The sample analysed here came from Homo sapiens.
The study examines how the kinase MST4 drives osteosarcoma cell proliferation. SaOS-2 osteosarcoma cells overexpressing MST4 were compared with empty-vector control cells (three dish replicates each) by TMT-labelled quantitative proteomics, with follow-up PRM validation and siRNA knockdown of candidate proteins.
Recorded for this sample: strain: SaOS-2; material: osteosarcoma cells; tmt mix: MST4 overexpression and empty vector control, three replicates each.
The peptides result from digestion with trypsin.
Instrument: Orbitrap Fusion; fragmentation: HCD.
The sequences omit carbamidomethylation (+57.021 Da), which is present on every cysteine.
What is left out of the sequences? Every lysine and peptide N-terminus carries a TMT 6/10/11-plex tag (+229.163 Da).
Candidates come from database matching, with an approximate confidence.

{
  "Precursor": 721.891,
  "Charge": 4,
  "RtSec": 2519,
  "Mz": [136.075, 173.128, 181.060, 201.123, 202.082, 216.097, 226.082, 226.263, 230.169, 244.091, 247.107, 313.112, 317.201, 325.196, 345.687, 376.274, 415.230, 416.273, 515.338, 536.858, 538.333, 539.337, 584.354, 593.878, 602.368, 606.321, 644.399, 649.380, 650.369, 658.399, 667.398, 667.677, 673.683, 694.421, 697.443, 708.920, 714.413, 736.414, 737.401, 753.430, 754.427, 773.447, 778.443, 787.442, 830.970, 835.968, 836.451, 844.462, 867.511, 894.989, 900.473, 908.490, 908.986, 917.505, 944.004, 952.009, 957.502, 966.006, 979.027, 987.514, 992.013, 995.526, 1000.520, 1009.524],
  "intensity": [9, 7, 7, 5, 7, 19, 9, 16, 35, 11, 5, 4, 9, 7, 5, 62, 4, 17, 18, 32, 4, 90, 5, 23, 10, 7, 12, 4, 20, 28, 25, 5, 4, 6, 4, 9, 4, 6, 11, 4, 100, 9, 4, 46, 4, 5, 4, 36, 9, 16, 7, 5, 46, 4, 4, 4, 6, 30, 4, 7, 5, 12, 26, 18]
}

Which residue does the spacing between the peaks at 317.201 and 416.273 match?
The gap amounts to 99.072; the matching residue is valine (V) at residue mass 99.068.

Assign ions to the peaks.
136.08 immonium Y; 173.13 internal SL-CO; 201.12 internal SL; 202.08 internal NS; 216.10 internal SQ; 226.08 internal NE-H2O; 230.17 whole tag; 244.09 internal NE; 317.20 b1; 376.27 y1; 416.27 b2; 515.34 b3; 536.86 b6++; 539.34 y2; 584.35 b4-H2O; 593.88 b7++; 602.37 b4; 649.38 y3-H2O; 650.37 y3-NH3; 658.40 b8++; 667.40 y3; 697.44 b5-H2O; 714.41 b9-NH3++; 736.41 y4-H2O; 737.40 y4-NH3; 754.43 y4; 778.44 b10-H2O++; 787.44 b10++; 844.46 b11++; 867.51 y5; 900.47 b12-NH3++; 908.99 b12++; 957.50 b13-NH3++; 966.01 b13++; 1000.52 b14-H2O++; 1009.52 b14++

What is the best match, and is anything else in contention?
SVVSLKNEEENENSISQYK, probability 0.99

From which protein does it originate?
Small ribosomal subunit protein mS35 (MRPS35, P82673), residues 295 to 313.

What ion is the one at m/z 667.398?
The m/z 667.398 peak is y3, meaning the last 3 residues (QYK), charge 1+.

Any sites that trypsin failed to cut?
Yes: after K6 (1 in all).